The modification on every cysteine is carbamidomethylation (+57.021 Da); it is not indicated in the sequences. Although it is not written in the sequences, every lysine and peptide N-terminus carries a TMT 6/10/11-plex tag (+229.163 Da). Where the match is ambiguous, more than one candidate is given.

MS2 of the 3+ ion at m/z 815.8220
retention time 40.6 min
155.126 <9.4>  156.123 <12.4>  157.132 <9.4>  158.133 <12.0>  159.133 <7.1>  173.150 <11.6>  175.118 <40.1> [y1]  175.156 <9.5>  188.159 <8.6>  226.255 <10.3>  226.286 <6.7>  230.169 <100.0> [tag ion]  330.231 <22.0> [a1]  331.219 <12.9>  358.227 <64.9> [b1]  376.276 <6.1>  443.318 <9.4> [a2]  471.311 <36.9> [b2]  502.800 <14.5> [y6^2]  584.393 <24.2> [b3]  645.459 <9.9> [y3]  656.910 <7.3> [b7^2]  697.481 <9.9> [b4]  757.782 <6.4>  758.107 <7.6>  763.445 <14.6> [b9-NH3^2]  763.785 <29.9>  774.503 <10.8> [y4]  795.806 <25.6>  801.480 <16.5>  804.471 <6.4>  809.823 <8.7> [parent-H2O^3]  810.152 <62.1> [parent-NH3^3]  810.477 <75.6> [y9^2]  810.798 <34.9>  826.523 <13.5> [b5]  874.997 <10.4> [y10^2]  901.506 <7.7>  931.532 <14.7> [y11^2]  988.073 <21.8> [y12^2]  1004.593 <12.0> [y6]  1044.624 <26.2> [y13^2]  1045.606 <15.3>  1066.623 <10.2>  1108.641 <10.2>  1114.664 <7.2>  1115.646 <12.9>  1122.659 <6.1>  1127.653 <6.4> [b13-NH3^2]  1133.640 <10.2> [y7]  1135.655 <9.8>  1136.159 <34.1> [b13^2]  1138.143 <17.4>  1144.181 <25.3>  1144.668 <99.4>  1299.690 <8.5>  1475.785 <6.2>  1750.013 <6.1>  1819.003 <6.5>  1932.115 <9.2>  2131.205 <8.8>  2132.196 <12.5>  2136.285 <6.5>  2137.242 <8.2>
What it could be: {"QIILEKEETEELKR": 0.99}
Molecular formula: C100[13C]12H192N23[15N]3O33 | Mass error: -0.7 ppm | Cleavages seen: 10 of 13 | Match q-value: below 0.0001 | Protein: X-ray repair cross-complementing protein 6 (XRCC6, P12956) | Location: 326-339 | Organism: Homo sapiens | Order not fixed by the main ion series: K6-E7, T9-E10, L12-K13

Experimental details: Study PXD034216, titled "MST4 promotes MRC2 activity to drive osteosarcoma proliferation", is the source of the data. The analysed material came from Homo sapiens. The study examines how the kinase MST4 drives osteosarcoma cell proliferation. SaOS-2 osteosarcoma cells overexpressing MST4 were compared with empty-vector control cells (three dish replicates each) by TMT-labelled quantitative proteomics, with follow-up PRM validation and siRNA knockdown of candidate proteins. Proteolytic enzyme: trypsin. The peptide ions were fragmented by HCD; the mass spectrometer was Orbitrap Fusion.